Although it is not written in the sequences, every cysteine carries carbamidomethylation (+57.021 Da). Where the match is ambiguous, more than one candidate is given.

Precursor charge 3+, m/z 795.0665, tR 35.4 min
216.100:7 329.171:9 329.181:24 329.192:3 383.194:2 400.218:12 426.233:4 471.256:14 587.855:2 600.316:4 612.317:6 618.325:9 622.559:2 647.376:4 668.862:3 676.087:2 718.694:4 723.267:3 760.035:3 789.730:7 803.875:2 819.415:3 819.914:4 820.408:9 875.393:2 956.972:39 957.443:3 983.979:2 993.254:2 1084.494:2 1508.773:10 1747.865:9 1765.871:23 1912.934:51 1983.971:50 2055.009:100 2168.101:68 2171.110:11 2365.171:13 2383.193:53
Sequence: SQIAAFQEGDLHPDQVSQIATK
ID confidence: 0.90
Modifications: none
Calculated mass: 2382.1816 Da
Mass error: -1.6 ppm
Share of listed intensity explained: 86%
Backbone bonds with an ion: 10 of 21
Source protein: RNA polymerase sigma factor RpoH (rpoH, B8H3C3)
Position in protein: 143-164
Protein's organism: Caulobacter vibrioides
Order not fixed by the main ion series: S1-Q2, G9-D10, H12-V16, S17-K22
Ions assigned: 216.100 is b2; 329.181 is b3; 383.194 is b4-NH3; 400.218 is b4; 471.256 is b5; 600.316 is b6-H2O; 612.317 is y11²⁺; 618.325 is b6; 647.376 is y6; 668.862 is y12²⁺; 819.415 is y15²⁺; 819.914 is y15²⁺ iso1; 956.972 is y17²⁺; 983.979 is y18-NH3²⁺; 1508.773 is y14; 1747.865 is y16-H2O; 1765.871 is y16; 1912.934 is y17; 1983.971 is y18; 2055.009 is y19; 2168.101 is y20; 2383.193 is p

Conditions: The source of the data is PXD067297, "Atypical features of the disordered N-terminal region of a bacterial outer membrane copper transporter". Taxon: Caulobacter vibrioides NA1000. Recorded for this sample: strain: NA1000; medium: PYE. Protease for the digest: trypsin. Instrument of acquisition: timsTOF Pro.